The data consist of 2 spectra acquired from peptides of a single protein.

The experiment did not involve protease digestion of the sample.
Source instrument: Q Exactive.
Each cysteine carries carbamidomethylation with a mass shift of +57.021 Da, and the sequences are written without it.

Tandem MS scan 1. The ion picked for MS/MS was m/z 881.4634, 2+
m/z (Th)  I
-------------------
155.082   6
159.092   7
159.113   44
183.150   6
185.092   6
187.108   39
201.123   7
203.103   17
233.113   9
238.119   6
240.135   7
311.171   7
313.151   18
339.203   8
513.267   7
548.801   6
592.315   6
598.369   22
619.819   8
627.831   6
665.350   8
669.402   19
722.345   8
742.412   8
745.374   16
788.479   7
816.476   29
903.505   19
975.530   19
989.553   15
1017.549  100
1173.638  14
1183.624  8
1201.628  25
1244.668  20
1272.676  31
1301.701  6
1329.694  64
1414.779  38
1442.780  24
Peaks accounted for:
m/z 159.113: int. SV-CO
m/z 185.092: int. PS
m/z 187.108: int. SV
m/z 201.123: int. SL
m/z 233.113: y2
m/z 313.151: int. PSAG
m/z 513.267: int. PSAGIS
m/z 548.801: b10-H2O²⁺
m/z 592.315: b11-H2O²⁺
m/z 598.369: b5
m/z 627.831: b12-H2O²⁺
m/z 665.350: b13²⁺
m/z 669.402: b6
m/z 745.374: y8
m/z 788.479: a7
m/z 816.476: b7
m/z 903.505: b8
m/z 989.553: a9
m/z 1017.549: b9
m/z 1173.638: a11
m/z 1183.624: b11-H2O
m/z 1201.628: b11
m/z 1272.676: b12
m/z 1301.701: a13
m/z 1329.694: b13
m/z 1414.779: a14
m/z 1442.780: b14
Proposed peptides: {"LRSLQAFSNPSAGISVD": "99%"}

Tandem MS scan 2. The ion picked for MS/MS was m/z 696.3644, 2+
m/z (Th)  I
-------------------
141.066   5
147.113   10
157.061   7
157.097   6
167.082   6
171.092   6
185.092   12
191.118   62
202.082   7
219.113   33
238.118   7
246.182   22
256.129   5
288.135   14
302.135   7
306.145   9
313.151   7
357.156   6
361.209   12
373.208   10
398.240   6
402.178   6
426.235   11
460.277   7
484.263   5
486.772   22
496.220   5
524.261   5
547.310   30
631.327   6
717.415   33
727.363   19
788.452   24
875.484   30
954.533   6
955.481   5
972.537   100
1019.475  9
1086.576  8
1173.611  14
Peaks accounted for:
m/z 147.113: y1
m/z 157.097: int. PS-CO
m/z 167.082: int. PS-H2O
m/z 185.092: int. PS
m/z 191.118: a2
m/z 202.082: int. SN
m/z 219.113: b2
m/z 238.118: int. PSA-H2O
m/z 246.182: y2
m/z 256.129: int. PSA
m/z 288.135: b3-H2O
m/z 302.135: int. SVD
m/z 306.145: b3
m/z 313.151: int. PSAG
m/z 361.209: y3
m/z 402.178: b4-H2O
m/z 426.235: int. PSAGI
m/z 460.277: y4
m/z 486.772: y10²⁺
m/z 547.310: y5
m/z 717.415: y7
m/z 788.452: y8
m/z 875.484: y9
m/z 954.533: y10-H2O
m/z 972.537: y10
m/z 1086.576: y11
m/z 1173.611: y12
Proposed peptides: {"AFSNPSAGISVDVK": "99%"}

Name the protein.
5'-3' exonuclease PLD4 (Pld4, Q8BG07, Mus musculus).

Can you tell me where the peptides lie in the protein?
LRSLQAFSNPSAGISVD (389-405), AFSNPSAGISVDVK (394-407).

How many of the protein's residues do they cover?
Of 503 residues, they cover 19 (4%).